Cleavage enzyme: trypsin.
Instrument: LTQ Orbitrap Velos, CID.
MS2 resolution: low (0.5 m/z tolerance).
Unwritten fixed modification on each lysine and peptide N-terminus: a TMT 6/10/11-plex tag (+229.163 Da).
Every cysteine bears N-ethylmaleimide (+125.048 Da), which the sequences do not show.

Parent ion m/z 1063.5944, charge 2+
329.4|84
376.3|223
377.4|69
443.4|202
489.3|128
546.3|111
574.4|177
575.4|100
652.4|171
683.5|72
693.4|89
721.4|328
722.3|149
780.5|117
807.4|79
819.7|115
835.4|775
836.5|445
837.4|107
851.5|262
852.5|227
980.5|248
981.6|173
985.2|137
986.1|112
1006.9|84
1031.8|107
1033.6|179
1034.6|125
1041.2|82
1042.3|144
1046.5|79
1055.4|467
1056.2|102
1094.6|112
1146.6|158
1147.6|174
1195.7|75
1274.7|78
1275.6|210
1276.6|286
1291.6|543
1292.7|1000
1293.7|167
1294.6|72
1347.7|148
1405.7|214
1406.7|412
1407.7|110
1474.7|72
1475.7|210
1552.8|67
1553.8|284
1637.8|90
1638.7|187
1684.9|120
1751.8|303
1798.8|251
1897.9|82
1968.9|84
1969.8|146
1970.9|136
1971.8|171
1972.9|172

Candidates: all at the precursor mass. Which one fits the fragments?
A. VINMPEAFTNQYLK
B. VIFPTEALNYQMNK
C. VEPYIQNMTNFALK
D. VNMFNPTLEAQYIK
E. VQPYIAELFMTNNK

Which one? D, VNMFNPTLEAQYIK. Totals of matched b and y ions: 8 for A, 3 for B, 5 for C, 19 for D and 4 for E.

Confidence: 99%
Fragment assignments: y1 (376.3) | y2 (489.3) | y3 (652.4) | y4 (780.5) | y5 (851.5) | y6 (980.5) | y9 (1291.6) | y10 (1405.7) | y11 (1552.8) | b1 (329.4) | b2 (443.4) | b3 (574.4) | b4 (721.4) | b5 (835.4) | b7 (1033.6) | b8 (1146.6) | b9 (1275.6) | b11 (1474.7) | b12 (1637.8) | y9-NH3 (1274.7) | a3 (546.3) | a4 (693.4) | a5 (807.4) | precursor-NH3^2+ (1055.4) | y1 iso1 (377.4) | b4 iso1 (722.3) | b5 iso1 (836.5) | y6 iso1 (981.6) | b7 iso1 (1034.6)